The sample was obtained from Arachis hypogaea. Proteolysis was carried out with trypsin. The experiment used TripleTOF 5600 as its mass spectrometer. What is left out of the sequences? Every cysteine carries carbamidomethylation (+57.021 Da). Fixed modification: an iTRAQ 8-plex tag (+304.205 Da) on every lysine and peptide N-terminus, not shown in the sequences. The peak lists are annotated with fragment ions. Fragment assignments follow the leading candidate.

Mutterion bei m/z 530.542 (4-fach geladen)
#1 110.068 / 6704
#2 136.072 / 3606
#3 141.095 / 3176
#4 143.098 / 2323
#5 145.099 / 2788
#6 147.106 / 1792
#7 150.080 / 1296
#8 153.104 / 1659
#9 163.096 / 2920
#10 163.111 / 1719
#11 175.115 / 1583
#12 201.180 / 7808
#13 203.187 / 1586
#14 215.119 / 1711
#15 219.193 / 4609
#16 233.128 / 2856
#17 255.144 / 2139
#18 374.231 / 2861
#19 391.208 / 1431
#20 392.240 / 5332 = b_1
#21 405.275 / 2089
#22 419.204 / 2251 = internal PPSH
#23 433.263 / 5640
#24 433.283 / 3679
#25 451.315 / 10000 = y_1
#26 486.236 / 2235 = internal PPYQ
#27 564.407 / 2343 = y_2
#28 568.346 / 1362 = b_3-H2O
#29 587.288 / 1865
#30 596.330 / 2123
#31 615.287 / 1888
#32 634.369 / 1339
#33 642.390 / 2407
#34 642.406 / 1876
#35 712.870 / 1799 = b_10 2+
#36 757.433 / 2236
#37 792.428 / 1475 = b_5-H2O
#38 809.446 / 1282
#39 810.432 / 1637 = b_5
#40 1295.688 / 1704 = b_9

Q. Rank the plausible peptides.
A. SPPSHPPYQEMIK [almost certain]